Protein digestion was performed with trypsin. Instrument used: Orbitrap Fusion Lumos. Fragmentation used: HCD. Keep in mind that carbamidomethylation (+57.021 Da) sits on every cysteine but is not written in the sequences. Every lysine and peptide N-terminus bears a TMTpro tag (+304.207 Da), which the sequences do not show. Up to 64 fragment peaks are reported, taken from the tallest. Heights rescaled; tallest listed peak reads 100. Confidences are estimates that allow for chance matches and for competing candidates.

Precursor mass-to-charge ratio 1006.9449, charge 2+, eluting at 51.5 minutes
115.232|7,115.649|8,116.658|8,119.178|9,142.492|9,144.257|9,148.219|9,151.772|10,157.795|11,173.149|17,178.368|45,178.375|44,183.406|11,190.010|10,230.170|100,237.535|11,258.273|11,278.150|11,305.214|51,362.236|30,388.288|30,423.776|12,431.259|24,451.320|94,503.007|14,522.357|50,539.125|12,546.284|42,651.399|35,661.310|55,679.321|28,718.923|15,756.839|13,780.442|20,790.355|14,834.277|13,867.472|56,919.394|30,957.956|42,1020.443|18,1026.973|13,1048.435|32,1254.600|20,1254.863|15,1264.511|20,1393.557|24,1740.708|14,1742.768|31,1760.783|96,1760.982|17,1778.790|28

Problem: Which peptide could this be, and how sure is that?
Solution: GS(ph)DDEEESEEAK
Chance of being right: 99%

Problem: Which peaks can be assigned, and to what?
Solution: 305.214 is intact tag, 362.236 is b1, 431.259 is b2-H3PO4, 451.320 is y1, 522.357 is y2, 546.284 is b3-H3PO4, 651.399 is y3, 661.310 is b4-H3PO4, 780.442 is y4, 790.355 is b5-H3PO4, 867.472 is y5, 919.394 is b6-H3PO4, 957.956 is p-H3PO4++, 1048.435 is b7-H3PO4, 1254.600 is y8, 1264.511 is b9-H3PO4, 1393.557 is b10-H3PO4